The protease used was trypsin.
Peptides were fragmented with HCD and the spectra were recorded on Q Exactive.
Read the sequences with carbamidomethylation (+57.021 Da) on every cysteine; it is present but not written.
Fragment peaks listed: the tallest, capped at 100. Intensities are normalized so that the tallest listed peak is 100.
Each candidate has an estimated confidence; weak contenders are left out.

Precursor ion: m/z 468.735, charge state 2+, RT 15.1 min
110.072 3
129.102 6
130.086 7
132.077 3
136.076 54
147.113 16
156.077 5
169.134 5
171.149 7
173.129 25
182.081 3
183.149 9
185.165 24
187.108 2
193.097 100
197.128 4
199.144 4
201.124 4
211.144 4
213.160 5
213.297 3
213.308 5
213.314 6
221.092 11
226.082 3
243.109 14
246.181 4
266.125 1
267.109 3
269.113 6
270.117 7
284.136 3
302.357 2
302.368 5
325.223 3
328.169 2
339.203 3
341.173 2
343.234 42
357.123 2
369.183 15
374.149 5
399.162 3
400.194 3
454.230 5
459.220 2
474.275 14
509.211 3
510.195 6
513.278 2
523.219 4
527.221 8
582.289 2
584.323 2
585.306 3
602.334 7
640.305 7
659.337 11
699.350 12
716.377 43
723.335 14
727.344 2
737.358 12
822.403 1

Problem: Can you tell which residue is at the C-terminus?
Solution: It is lysine (K).

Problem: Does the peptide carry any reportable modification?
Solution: None to report.

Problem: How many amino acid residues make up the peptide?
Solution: 8 residues.

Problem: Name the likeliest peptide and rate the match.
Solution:
  GYNQMPVK	99%

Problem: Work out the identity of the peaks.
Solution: 147.113: y1, 246.181: y2, 343.234: y3, 474.275: y4, 602.334: y5, 716.377: y6, 221.092: b2, 129.102: y1-18, 130.086: y1-17, 325.223: y3-18, 585.306: y5-17, 699.350: y6-17, 193.097: a2, 169.134: int PV-28, 197.128: int PV, 243.109: int NQ, 328.169: int MPV, 374.149: int NQM, 136.076: immonium Y

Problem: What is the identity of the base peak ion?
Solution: Ion: a2. m/z: 193.097. Corresponds to the first 2 residues (GY), charge 1+, minus CO.

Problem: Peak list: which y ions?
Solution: y1, y2, y3, y4, y5 and y6.

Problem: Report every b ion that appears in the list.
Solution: b2.